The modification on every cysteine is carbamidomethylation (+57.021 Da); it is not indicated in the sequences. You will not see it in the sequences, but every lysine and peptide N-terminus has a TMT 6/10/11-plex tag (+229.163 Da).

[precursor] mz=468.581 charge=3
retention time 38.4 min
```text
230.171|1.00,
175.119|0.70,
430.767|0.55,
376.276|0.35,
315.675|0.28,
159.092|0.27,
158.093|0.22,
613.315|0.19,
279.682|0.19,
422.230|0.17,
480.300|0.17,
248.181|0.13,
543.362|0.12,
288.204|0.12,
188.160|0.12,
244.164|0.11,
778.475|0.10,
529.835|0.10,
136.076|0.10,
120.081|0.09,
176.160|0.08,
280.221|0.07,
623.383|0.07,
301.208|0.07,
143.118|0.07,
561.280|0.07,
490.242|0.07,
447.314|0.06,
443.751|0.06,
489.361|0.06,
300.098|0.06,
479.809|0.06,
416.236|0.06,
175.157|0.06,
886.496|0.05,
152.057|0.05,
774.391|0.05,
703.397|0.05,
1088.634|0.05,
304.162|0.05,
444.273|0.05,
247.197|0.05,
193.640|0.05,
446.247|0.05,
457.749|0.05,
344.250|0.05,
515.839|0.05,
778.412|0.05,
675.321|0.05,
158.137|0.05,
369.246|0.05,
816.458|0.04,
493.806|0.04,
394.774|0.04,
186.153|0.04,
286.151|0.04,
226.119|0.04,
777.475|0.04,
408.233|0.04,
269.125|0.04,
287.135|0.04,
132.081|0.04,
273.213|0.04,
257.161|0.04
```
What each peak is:
230.171 → intact tag
175.119 → y1
315.675 → b3++
159.092 → imm W
158.093 → y1-NH3
613.315 → b3-NH3
422.230 → b5++
561.280 → y4
490.242 → y3
774.391 → y6
304.162 → y2
193.640 → b1++
457.749 → b6++
675.321 → y5
286.151 → y2-H2O
287.135 → y2-NH3
Likeliest peptide: REDVNAWER 0.99
PTMs: only the fixed ones
Molecular formula: C57[13C]4H95N18[15N]O19
Calculated monoisotopic mass: 1402.7156 Da
Backbone bonds with an ion: 7 of 8
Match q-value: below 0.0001
Precursor neutral mass: 1402.721 Da
Residues the ladder does not order: E2-D3

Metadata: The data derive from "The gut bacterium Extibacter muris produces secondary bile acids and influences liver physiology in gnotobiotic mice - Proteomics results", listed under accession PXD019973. The sample originates from Mus musculus. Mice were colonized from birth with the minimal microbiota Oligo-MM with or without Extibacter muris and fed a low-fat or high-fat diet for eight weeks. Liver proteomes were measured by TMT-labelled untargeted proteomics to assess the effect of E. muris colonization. The sample: material: liver. Protein cleavage by trypsin. The instrument used was Q Exactive HF.